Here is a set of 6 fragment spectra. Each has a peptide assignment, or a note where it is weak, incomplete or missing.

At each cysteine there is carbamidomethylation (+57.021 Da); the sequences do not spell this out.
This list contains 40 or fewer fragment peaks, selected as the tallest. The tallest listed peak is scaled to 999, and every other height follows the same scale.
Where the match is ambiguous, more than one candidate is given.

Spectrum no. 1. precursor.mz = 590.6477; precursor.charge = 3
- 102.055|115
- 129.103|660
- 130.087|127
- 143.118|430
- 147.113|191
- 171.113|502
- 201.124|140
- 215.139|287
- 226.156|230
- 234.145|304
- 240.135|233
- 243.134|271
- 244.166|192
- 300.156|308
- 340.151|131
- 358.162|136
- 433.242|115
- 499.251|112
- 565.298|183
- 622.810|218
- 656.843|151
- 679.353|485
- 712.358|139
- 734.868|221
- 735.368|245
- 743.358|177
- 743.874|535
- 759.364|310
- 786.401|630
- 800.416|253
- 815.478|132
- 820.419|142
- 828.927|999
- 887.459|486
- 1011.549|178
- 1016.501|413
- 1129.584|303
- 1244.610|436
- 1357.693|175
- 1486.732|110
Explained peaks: nothing assigned
Top candidate: none found

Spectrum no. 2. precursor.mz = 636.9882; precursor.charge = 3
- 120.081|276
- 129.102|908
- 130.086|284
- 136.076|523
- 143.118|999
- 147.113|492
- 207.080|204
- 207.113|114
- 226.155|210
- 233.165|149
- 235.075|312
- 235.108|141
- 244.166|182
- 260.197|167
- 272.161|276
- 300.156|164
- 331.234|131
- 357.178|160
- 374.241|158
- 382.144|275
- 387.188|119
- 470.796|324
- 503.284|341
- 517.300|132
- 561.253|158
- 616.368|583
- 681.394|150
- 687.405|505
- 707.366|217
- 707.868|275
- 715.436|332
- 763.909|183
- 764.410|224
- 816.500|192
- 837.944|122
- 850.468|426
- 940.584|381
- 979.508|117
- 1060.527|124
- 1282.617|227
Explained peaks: y1+ +K 147.11; y2+ +I 260.20; y3+ +A 331.23; y5+ +AD 517.30; y6+ +V 616.37; y7+ +V 715.44; y9+ +PK 940.58; y9++ 470.80; y13++ 707.37; y14++ +I 763.91; b2+ +M[Oxidation]S 235.08; b3+ +F 382.14; y1-H2O+ 129.10; y1-NH3+ 130.09; a2+ 207.08; int DAI 300.16; int VADA 357.18; imm F 120.08; y13++ isotope 707.87; y14++ isotope 764.41
Top candidate: M[Oxidation]SFIEDNDPKVVADAIK with an M+1 precursor (confidence 99%)
Modified residues: oxidation on M1
Chemical formula: C83H134N20O29S
Backbone bonds with an ion: 10 of 16

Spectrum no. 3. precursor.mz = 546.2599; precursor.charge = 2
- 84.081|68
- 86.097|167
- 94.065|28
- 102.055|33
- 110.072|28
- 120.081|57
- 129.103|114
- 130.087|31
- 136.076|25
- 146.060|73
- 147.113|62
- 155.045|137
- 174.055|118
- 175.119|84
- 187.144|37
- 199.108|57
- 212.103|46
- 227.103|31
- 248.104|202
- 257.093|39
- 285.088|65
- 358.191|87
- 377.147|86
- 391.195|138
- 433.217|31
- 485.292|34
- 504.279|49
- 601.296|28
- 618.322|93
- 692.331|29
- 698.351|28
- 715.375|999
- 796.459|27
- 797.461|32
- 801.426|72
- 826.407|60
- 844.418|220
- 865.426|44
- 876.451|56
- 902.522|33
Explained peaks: y1+ +R 175.12; y3+ +SE 391.20; y4+ +I 504.28; y5+ +N 618.32; y6+ +P 715.38; y6++ 358.19; y7+ +E 844.42; y5-NH3+ 601.30; y6-NH3+ 698.35; y7-H2O+ 826.41; int EP-CO 199.11; int PN 212.10; int EP 227.10; imm L/I 86.10; imm E 102.06
Top candidate: [Acetyl]-W[Oxidation]EPNISER with an M+3 precursor (confidence 99%)
Modified residues: acetylation on the N-terminus and oxidation on W1
Chemical formula: C47H69N13O17
Backbone bonds with an ion: 6 of 7

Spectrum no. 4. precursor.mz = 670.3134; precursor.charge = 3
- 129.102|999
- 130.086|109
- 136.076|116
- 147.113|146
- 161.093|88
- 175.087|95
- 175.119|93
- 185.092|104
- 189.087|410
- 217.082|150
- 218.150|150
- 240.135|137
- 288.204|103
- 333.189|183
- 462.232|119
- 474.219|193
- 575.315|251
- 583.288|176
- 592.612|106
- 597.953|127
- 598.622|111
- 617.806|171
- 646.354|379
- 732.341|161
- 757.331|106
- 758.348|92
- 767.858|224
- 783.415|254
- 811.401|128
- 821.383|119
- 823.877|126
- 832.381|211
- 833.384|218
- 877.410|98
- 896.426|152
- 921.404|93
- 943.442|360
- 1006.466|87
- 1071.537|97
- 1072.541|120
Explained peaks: y1+ +R 175.12; y3+ +AS 333.19; y4+ +E 462.23; y5+ +L 575.32; y6+ +A 646.35; y7+ +H 783.42; y8+ +C 943.44; y9+ +K 1071.54; y10++ +Y 617.81; y12++ +ND 732.34; y13++ +A 767.86; y14++ +E 832.38; y15++ +K 896.43; y15+++ 597.95; b2+ +SE 217.08; b4+ +KE 474.22; a2+ 189.09; imm Y 136.08; y9+ isotope 1072.54
Top candidate: SEKEANDYKCHALEASR with an M+1 precursor (confidence 99%)
Modified residues: only the fixed ones
Chemical formula: C82H130N26O31S
Backbone bonds with an ion: 13 of 16

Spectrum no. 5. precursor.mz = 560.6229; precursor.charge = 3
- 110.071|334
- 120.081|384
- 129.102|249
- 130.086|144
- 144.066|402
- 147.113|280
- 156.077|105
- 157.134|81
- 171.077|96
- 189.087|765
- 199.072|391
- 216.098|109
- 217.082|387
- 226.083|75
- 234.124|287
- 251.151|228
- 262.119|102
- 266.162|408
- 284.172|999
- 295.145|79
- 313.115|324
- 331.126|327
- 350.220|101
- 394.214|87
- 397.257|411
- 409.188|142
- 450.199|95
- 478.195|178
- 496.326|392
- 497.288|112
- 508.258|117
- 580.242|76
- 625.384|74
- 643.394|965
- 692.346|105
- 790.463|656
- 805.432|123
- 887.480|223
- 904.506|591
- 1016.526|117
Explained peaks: nothing assigned
Top candidate: unidentified

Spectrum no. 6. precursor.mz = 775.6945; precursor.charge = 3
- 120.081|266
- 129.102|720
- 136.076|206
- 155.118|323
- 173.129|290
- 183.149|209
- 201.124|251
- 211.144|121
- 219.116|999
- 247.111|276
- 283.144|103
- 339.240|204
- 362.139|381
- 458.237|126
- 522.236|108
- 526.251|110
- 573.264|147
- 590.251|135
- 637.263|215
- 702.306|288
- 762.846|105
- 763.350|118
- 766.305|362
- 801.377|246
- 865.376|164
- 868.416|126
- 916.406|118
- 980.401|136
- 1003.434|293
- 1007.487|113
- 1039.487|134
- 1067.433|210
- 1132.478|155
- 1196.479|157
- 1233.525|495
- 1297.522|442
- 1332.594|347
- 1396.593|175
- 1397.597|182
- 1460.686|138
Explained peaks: y4+ 522.24; y5+ +D 637.26; y6+ +E 766.31; y7+ +V 865.38; y8+ +D 980.40; y9+ +S 1067.43; y10+ +E 1196.48; y11+ +T 1297.52; y12+ +V 1396.59; y13++ +K 762.85; y18++ 1039.49; b2+ +M[Oxidation]V 247.11; b3+ +D 362.14; b5+ +LD 590.25; y4-CH4SO+ 458.24; y5-CH4SO+ 573.26; y6-CH4SO+ 702.31; y7-CH4SO+ 801.38; y8-CH4SO+ 916.41; y9-CH4SO+ 1003.43; y10-CH4SO+ 1132.48; y11-CH4SO+ 1233.53; y12-CH4SO+ 1332.59; y13-CH4SO+ 1460.69; y18-CH4SO++ 1007.49; b5-CH4SO+ 526.25; a2+ 219.12; int VT-CO 173.13; int PI-CO 183.15; int VT 201.12; int PI 211.14; int PIK 339.24; y13++ isotope 763.35; y12+ isotope 1397.60
Top candidate: M[Oxidation]VDLDPIKVTESDVEDEM[Oxidation]AR with an M+1 precursor (confidence 99%)
Modified residues: oxidation on M1 and oxidation on M18
Chemical formula: C95H158N24O39S2
Backbone bonds with an ion: 13 of 19

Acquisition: Sampled organism(s): Borreliella burgdorferi. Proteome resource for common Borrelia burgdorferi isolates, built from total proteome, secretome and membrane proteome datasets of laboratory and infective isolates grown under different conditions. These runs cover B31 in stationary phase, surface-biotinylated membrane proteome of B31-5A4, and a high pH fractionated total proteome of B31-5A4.